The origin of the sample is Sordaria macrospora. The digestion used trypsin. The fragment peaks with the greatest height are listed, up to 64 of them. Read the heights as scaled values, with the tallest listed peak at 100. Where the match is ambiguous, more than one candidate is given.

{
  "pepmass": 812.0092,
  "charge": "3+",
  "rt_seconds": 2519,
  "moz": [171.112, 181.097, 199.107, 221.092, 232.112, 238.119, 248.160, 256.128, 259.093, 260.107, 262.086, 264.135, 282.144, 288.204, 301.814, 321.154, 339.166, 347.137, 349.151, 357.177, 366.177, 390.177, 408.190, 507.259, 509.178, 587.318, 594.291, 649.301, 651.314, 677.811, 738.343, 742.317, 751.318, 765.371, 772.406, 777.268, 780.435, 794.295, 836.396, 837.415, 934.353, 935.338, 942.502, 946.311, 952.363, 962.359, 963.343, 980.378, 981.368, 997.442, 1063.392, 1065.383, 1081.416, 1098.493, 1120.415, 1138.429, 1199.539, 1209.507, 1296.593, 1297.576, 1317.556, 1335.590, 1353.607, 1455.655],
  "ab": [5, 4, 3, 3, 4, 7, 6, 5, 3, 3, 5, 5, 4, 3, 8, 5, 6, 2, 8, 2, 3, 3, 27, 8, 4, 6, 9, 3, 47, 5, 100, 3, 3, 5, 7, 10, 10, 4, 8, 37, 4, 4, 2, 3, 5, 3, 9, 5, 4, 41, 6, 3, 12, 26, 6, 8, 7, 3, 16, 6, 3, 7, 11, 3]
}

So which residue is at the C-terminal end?
That is lysine (K).

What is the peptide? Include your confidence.
YGQC(+57.02)GGNGWTGPTTC(+57.02)VSGSVC(+57.02)TK - 99%

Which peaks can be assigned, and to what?
248.16 (y2) | 408.19 (y3) | 507.26 (y4) | 594.29 (y5) | 651.31 (y6) | 738.34 (y7) | 837.42 (y8) | 997.44 (y9) | 1098.49 (y10) | 1199.54 (y11) | 1296.59 (y12) | 1353.61 (y13) | 221.09 (b2) | 349.15 (b3) | 509.18 (b4) | 794.30 (b8) | 980.38 (b9) | 1081.42 (b10) | 1138.43 (b11) | 390.18 (y3-H2O) | 1335.59 (y13-H2O) | 777.27 (b8-NH3) | 962.36 (b9-H2O) | 963.34 (b9-NH3) | 1120.42 (b11-H2O) | 321.15 (a3) | 171.11 (int(PT-CO)) | 181.10 (int(PT-H2O)) | 199.11 (int(PT)) | 232.11 (int(C(+57.02)V-CO)) | 238.12 (int(TGP-H2O)) | 256.13 (int(TGP)) | 260.11 (int(C(+57.02)V)) | 262.09 (int(TC(+57.02))) | 347.14 (int(C(+57.02)VS)) | 357.18 (int(TGPT))

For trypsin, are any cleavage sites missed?
No missed cleavages.

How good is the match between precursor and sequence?
Expected m/z 812.0122; deviation -3.7 ppm.

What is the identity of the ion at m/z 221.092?
At m/z 221.092: b2, corresponding to the first 2 residues (YG), charge 1+.

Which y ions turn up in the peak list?
y2, y3, y4, y5, y6, y7, y8, y9, y10, y11, y12 and y13.